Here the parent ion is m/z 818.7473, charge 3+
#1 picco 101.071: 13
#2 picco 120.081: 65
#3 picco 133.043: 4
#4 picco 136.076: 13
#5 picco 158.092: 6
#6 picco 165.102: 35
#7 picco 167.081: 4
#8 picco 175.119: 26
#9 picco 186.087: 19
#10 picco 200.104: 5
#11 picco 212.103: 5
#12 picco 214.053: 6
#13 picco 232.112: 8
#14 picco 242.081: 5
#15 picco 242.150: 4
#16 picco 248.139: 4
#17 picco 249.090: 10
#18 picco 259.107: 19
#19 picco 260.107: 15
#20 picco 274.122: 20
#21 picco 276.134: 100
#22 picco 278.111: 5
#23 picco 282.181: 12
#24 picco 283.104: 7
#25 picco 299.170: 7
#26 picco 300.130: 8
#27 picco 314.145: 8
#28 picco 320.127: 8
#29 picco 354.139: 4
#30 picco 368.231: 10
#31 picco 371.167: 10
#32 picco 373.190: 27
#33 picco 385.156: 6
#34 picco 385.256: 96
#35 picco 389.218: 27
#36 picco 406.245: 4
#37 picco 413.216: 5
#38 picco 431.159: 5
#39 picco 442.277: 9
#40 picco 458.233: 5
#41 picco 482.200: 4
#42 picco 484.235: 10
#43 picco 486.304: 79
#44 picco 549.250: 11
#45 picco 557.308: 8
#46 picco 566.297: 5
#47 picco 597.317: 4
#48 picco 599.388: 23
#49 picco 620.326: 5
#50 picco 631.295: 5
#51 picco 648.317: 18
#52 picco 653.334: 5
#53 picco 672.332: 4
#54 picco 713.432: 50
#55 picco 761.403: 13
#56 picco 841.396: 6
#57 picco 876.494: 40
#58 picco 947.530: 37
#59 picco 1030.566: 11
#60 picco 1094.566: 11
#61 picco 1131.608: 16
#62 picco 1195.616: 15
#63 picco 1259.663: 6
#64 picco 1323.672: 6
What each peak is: y1 at 175.119, y3 at 385.256, y4 at 486.304, y5 at 599.388, y6 at 713.432, y7 at 876.494, y8 at 947.530, y9 at 1094.566, y10 at 1195.616, y11 at 1323.672, b2 at 276.134, b3 at 389.218, b4 at 549.250, b5 at 648.317, b6 at 761.403, y1-NH3 at 158.092, y3-NH3 at 368.231, y9-CH4SO at 1030.566, y10-CH4SO at 1131.608, y11-H2O^2+ at 653.334, b2-NH3 at 259.107, b5-NH3 at 631.295, a2 at 248.139, a5 at 620.326, internal GQ at 186.087, internal AQ at 200.104, internal C[Carbamidomethyl]V-CO at 232.112, internal QL at 242.150, internal TM[Oxidation] at 249.090, internal C[Carbamidomethyl]V at 260.107, internal LC[Carbamidomethyl] at 274.122, internal YN at 278.111, internal LGQ at 299.170, internal GQN at 300.130, internal QNA at 314.145, internal TM[Oxidation]A at 320.127, internal GQNA at 371.167, internal LC[Carbamidomethyl]V at 373.190, internal LGQN at 413.216, Imm-Q at 101.071, Imm-F at 120.081, Imm-C(cam) at 133.043, Imm-Y at 136.076
Matches:
1. FQLC[Carbamidomethyl]VLGQNAQTM[Oxidation]AYNITPLR - 99%
PTMs: carbamidomethylation on C4 and oxidation on M13
Intensity explained: 85%
Protein match: Cold shock domain-containing protein E1 (CSDE1, O75534)
Protein positions: 654-674
Organism: Homo sapiens
Precursor neutral mass: 2453.220 Da
Residues whose order the peaks leave open: F1-Q2, G7-A10, P19-L20

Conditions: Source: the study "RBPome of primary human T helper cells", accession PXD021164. Sample origin: Homo sapiens. Sample conditions: material: CD4+ T helper cells (TH0 culture); treatment: UV crosslinking; extract: oligo-dT RNA interactome capture eluate, RNase treated. The protein sample was treated with trypsin for digestion. MS/MS on Q Exactive HF, fragmentation by HCD.